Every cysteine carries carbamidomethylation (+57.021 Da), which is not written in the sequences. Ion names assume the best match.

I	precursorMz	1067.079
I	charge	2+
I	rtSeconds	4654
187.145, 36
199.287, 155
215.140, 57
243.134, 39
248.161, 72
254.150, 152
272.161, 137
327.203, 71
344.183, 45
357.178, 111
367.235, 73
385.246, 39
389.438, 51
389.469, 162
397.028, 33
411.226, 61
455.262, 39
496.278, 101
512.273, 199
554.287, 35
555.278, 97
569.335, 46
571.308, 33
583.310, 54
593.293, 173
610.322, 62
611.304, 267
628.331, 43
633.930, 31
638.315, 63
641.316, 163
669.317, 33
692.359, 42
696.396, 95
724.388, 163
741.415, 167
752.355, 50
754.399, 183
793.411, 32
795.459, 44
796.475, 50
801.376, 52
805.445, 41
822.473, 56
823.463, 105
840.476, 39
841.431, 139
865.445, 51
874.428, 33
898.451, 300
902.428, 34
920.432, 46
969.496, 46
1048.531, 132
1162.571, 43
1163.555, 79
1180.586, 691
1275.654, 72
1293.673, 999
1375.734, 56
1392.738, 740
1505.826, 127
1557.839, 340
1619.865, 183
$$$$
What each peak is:
| m/z | ion |
|---|---|
| 248.16 | y2 +TK |
| 411.23 | y3 +Y |
| 512.27 | y4 +T |
| 641.32 | y5 +E |
| 754.40 | y6 +L |
| 841.43 | y7 +S |
| 898.45 | y8 +G |
| 969.50 | y9 +A |
| 1180.59 | y11 +NP |
| 1293.67 | y12 +L |
| 1392.74 | y13 +V |
| 1505.83 | y14 +L |
| 1619.87 | y15 +N |
| 272.16 | b3 +GLT |
| 385.25 | b4 +L |
| 628.33 | b6 +EN |
| 741.42 | b7 +L |
| 840.48 | b8 +V |
| 1048.53 | y10-H2O |
| 1162.57 | y11-H2O |
| 1163.56 | y11-NH3 |
| 1275.65 | y12-H2O |
| 254.15 | b3-H2O |
| 367.24 | b4-H2O |
| 496.28 | b5-H2O |
| 610.32 | b6-H2O |
| 611.30 | b6-NH3 |
| 724.39 | b7-NH3 |
| 822.47 | b8-H2O |
| 823.46 | b8-NH3 |
| 187.15 | internal LT-CO |
| 215.14 | internal LT |
| 243.13 | internal LE |
| 327.20 | internal NLV |
| 344.18 | internal TLE |
| 357.18 | internal LEN |
| 555.28 | internal PAGSLE |
Call: GLTLENLVLNPAGSLETYTK, 99%
PTMs: none
Elemental formula: C95H157N23O32
Explained intensity: 76%
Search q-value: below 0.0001
Protein match: Uncharacterized protein (FUT82_00250, A0A0B7H3D7)
Order not fixed by the main ion series: G1-T3, N10-P11, T19-K20

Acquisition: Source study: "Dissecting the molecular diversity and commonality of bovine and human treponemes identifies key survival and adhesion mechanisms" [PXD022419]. Recorded for this sample: organism: Treponema phagedenis; material: cell pellet. Protein digestion was performed with trypsin. Run on Q Exactive.